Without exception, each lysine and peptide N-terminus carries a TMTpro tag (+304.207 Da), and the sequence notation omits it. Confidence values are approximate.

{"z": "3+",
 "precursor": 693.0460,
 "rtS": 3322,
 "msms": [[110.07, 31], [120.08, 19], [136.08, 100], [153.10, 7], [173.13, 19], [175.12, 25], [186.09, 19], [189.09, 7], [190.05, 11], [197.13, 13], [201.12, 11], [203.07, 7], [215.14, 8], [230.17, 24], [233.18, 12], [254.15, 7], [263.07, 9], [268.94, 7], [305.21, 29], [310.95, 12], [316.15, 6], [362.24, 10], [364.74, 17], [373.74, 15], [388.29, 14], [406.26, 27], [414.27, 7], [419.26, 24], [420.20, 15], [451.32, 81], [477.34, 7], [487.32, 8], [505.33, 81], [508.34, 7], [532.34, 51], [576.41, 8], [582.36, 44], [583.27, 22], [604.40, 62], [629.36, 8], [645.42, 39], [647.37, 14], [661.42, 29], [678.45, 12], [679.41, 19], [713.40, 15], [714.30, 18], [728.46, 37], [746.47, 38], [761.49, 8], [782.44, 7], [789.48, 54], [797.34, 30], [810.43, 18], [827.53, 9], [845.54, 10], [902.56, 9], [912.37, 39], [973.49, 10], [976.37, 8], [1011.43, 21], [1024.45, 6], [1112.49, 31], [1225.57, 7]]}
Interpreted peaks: 305.21 cleaved tag, 419.26 b1, 451.32 y1, 532.34 b2, 582.36 y2, 645.42 b3, 713.40 y3, 728.46 b4-H2O, 746.47 b4, 827.53 b5-H2O, 845.54 b5
Best candidate: NLLTVTSSDEMMK
Estimated confidence: 0.99
Backbone bonds with an ion: 8 of 12
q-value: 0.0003
From protein: DNA-dependent protein kinase catalytic subunit (PRKDC, P78527)
Protein positions: 869-881
Protein's organism: Homo sapiens
Neutral mass: 2076.116 Da
Residues whose order the peaks leave open: T6-E10

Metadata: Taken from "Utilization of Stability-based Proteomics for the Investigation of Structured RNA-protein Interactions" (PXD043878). Organism: Homo sapiens. Experimental condition: strain: LNCaP; material: nuclear lysate. Proteins were proteolysed with trypsin. Recorded with HCD fragmentation (instrument: Orbitrap Exploris 480).